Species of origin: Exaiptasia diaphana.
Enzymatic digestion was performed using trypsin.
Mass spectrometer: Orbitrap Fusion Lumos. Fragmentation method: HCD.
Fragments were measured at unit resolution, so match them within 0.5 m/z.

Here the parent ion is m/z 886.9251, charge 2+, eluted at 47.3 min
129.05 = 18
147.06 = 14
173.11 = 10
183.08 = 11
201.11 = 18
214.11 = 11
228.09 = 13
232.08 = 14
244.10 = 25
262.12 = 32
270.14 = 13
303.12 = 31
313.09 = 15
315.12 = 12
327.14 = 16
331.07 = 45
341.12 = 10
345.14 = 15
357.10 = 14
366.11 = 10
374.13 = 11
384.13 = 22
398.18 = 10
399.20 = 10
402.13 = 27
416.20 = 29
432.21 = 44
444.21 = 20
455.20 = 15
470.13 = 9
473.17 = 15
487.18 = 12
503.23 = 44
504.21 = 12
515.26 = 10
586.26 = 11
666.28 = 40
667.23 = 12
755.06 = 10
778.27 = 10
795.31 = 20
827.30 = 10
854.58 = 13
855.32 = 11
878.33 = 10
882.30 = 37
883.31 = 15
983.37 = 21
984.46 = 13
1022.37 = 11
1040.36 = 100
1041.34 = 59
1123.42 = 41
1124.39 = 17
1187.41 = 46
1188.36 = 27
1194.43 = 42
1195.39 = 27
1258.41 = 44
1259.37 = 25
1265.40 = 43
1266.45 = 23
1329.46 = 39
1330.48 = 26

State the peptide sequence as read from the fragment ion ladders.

The neutral mass calculated from the precursor m/z 886.9251 and charge 2+ is 1771.836 Da.

The y-ion series, read from the C-terminus, with a start of 19.018 (water plus a proton):
y1 147.06: +128.04 = K/Q
y2 262.12: +115.06 = D
y4 432.21: +170.09 = a gap, perhaps A + V, or G + L/I
y5 503.23: +71.02 = A
y6 666.28: +163.05 = Y
y7 795.31: +129.03 = E
y8 882.30: +86.99 = S
y9 983.37: +101.07 = T
y10 1040.36: +56.99 = G
y11 1187.41: +147.05 = tentatively F, or M(+15.99)
y12 1258.41: +71.00 = A
y13 1329.46: +71.05 = A
Beyond the last y ion, up to the whole peptide (MH+): 443.38 = a gap of unknown composition

b series, N-terminal end first, starting from the mass of a proton (1.007):
b2 201.11: +200.10 = a gap, perhaps A + E, or L/I + S, or T + V
b4 345.14: +144.03 = a gap, perhaps G + S
b5 444.21: +99.07 = V
b6 515.26: +71.05 = A
b7 586.26: +71.00 = A

From these steps alone: [200.10][144.03]VAA[147.05]GTSEYA[170.09]D(K/Q).

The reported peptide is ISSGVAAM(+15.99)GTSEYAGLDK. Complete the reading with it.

200.10 Da is IS, whose residues add up to 200.116.
144.03 Da is SG, whose residues add up to 144.053.
147.05 Da is M(+15.99), whose residues add up to 147.035.
170.09 Da is GL, whose residues add up to 170.106.
Its calculated mass is 1771.830 Da, and the precursor gives 1771.836.

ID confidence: firm, 99%
Peak annotations:
129.05: y1-H2O
147.06: y1
173.11: a2
183.08: b2-H2O
201.11: b2
262.12: y2
270.14: b3-H2O
327.14: b4-H2O
345.14: b4
357.10: y3-H2O
416.20: a5
432.21: y4
444.21: b5
487.18: a6
503.23: y5
504.21: y5 13C
515.26: b6
586.26: b7
666.28: y6
667.23: y6 13C
778.27: y7-NH3
795.31: y7
882.30: y8
883.31: y8 13C
983.37: y9
984.46: y9 13C
1022.37: y10-H2O
1040.36: y10
1041.34: y10 13C
1187.41: y11
1188.36: y11 13C
1258.41: y12
1259.37: y12 13C
1329.46: y13
1330.48: y13 13C